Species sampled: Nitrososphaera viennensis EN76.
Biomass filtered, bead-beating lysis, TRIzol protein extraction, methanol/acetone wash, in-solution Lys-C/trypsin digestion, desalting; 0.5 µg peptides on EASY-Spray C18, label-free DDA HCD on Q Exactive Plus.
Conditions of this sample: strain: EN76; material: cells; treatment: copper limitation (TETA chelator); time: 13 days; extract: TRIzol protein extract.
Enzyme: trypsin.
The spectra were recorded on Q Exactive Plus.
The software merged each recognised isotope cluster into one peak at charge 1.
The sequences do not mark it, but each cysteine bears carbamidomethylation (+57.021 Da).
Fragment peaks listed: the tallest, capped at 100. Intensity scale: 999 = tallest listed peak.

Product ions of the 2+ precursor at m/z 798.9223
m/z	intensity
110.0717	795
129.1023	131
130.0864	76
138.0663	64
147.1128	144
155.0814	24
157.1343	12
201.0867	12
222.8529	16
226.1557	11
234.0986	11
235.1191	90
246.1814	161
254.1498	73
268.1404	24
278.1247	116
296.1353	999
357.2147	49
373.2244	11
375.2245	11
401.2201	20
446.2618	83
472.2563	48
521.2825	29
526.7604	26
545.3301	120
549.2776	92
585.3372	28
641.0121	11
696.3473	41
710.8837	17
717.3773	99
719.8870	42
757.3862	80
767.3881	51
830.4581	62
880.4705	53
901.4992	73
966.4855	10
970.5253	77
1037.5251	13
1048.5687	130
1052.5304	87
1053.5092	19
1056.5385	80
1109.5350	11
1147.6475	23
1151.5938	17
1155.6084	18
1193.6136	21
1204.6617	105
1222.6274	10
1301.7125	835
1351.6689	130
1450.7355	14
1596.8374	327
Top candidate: TGHPGVFAIGDVAEVK, very strong, 99%
Modified residues: none
Chemical formula: C72H113N19O22
Theoretical neutral mass: 1595.8308 Da
Precursor mass error: -0.4 ppm
Explained intensity: 92%
Cleavages seen: 13 of 15
Protein match: Putative FAD-dependent pyridine nucleotide-disulfide oxidoreductase (Sulfide:quinone oxidoreductase-like) (NVIE_018490, A0A060HRF5)
Protein positions: 293-308
Species: Nitrososphaera viennensis
Fragment matches: 110.0717 [imm H], 129.1023 [y1-H2O], 130.0864 [y1-NH3], 147.1128 [y1], 155.0814 [internal PG], 201.0867 [internal AE], 235.1191 [internal HP], 246.1814 [y2], 254.1498 [internal PGV], 268.1404 [a3], 278.1247 [b3-H2O], 296.1353 [b3], 357.2147 [y3-H2O], 375.2245 [y3], 401.2201 [internal PGVF], 446.2618 [y4], 472.2563 [internal PGVFA], 521.2825 [a6], 526.7604 [b11++], 545.3301 [y5], 549.2776 [b6], 585.3372 [internal PGVFAI], 696.3473 [b7], 710.8837 [y14-H2O++], 717.3773 [y7], 719.8870 [y14++], 767.3881 [b8], 830.4581 [y8], 880.4705 [b9], 901.4992 [y9], 1048.5687 [y10], 1052.5304 [b11], 1147.6475 [y11], 1151.5938 [b12], 1204.6617 [y12], 1222.6274 [b13], 1301.7125 [y13], 1351.6689 [b14], 1450.7355 [b15], 1596.8374 [precursor]